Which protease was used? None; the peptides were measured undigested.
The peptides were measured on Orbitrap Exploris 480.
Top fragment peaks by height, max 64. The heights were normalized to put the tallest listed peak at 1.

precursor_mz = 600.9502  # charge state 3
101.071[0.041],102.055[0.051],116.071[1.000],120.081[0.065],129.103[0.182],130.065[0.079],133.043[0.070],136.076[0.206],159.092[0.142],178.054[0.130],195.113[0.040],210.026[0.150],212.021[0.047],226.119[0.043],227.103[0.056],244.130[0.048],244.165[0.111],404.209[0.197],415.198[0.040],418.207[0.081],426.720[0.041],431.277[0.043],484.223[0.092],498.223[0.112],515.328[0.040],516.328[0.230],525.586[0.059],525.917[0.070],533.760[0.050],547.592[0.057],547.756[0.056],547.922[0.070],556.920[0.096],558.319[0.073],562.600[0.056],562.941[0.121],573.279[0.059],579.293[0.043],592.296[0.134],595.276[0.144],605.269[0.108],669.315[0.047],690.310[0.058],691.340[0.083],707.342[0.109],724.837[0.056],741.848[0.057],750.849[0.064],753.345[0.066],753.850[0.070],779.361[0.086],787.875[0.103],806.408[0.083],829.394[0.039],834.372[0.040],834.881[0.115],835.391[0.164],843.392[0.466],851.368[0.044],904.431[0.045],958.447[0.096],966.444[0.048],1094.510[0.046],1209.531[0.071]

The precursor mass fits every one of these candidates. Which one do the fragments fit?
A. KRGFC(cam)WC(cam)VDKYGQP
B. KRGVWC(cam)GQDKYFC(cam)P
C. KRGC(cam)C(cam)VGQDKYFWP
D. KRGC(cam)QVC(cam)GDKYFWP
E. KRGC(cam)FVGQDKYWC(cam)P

Select A (KRGFC(cam)WC(cam)VDKYGQP). Compare the matched b and y ions: 15 for A, 2 for B, 3 for C, 3 for D and 3 for E.

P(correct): 99%
Fragment matches: 116.071 y1, 843.392 b13++, 136.076 immonium Y, 595.276 precursor-NH3+++, 159.092 immonium W, 834.881 b13-NH3++, 498.223 b7++, 707.342 y6, 605.269 b9++, 779.361 b12++, 806.408 y7, 418.207 b6++, 1209.531 b9, 133.043 immonium C(cam), 120.081 immonium F, 750.849 b11++, 690.310 y6-NH3, 741.848 b11-H2O++, 227.103 y2-NH3, 547.756 b8++, 966.444 y8, 244.130 y2, 669.315 b10++, 1094.510 b8, 226.119 y2-H2O, 101.071 immonium Q